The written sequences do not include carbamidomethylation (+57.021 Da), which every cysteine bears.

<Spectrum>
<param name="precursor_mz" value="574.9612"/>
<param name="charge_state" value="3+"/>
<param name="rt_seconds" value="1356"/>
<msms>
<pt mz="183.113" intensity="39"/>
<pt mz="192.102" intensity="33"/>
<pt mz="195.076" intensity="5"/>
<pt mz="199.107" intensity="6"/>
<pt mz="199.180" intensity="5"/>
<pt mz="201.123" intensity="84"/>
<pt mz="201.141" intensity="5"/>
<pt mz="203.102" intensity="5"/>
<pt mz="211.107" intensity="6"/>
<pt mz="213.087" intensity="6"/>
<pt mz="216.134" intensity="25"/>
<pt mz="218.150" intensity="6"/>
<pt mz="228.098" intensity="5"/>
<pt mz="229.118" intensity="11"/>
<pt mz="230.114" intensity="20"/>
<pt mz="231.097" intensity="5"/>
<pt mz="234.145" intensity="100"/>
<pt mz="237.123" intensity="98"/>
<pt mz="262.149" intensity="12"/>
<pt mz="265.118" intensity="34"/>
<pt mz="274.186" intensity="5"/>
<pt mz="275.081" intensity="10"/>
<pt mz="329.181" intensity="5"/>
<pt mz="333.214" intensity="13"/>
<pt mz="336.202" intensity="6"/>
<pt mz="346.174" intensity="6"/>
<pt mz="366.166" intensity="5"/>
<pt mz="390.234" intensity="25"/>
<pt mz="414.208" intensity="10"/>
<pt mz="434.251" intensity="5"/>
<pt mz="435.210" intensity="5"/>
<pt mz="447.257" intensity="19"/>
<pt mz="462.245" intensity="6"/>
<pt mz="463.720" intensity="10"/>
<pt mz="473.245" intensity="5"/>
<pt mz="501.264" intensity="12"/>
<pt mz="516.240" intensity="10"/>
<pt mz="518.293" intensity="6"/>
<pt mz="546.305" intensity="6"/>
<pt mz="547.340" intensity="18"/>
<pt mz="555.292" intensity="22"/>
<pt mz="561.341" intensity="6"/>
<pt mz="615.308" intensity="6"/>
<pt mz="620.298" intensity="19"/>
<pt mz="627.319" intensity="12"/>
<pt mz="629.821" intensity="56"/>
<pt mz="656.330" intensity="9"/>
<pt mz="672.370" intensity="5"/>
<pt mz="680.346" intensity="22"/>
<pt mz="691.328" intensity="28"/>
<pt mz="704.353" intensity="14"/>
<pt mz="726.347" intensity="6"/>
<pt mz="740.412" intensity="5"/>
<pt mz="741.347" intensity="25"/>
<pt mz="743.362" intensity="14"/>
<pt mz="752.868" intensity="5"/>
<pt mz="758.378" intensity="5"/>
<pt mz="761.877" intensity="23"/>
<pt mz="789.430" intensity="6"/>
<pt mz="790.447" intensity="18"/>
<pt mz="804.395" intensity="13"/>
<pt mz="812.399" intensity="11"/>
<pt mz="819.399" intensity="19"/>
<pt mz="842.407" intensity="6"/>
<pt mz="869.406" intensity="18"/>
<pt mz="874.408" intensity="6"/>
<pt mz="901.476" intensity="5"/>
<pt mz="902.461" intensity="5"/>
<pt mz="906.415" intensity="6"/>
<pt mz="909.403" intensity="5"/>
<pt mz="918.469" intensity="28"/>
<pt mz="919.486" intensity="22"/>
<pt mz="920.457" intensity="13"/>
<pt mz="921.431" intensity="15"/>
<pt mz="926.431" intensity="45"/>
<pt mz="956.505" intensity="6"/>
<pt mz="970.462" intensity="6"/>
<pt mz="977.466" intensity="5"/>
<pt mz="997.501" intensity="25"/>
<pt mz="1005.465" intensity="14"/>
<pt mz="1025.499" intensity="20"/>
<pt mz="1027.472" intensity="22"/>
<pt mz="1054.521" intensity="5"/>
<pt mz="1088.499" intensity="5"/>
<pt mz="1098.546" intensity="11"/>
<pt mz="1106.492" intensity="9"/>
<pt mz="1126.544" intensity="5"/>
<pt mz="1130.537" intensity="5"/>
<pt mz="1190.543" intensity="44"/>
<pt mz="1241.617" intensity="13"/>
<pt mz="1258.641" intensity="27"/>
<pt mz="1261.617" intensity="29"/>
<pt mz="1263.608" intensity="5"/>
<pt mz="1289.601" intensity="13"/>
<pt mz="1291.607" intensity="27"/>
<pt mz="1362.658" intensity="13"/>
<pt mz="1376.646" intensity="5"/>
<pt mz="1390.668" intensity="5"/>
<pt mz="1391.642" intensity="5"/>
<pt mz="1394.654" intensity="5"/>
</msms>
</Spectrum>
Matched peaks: 234.15 [y2 +SK]; 333.21 [y3 +V]; 390.23 [y4 +G]; 518.29 [y5 +Q]; 704.35 [y7 +GE]; 906.42 [y9 +SD]; 1258.64 [y12 +PVR]; 629.82 [y12++]; 680.35 [y13++ +T]; 761.88 [y14++ +Y]; 812.40 [y15++ +T]; 201.12 [b2 +VT]; 1390.67 [b13]; 216.13 [y2-H2O]; 501.26 [y5-NH3]; 1241.62 [y12-NH3]; 752.87 [y14-H2O++]; 183.11 [b2-H2O]; 346.17 [b3-H2O]; 1362.66 [a13]; 366.17 [internal TYT]
Proposed peptide: VTYTPVRSDGEQGVSK
How sure: almost certain
Other contenders: none
Monoisotopic mass: 1721.8584 Da
Explained intensity: 33%
Bonds covered: 10 of 15
Protein match: Uncharacterized protein (LMXM_31_3010, E9B384)
Protein's organism: Leishmania mexicana
Observed mass: 1721.862 Da
Order not shown by the fragments: P5-R7, S8-D9, G10-E11, S15-K16

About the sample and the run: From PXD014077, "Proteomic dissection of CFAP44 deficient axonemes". Sample organism: Leishmania mexicana MHOM/GT/2001/U1103. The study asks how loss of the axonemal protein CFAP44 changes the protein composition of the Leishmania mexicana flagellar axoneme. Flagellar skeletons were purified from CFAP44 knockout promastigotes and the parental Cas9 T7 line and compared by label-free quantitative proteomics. Experimental condition: strain: MHOM/GT/2001/U1103 Cas9 T7; material: flagellar skeletons (axonemes) of promastigotes; genotype: parental (Cas9 T7); extract: detergent- and salt-insoluble flagellar skeleton fraction. The peptides come from proteins digested with trypsin. Peptides were fragmented with HCD and the spectra were recorded on Q Exactive.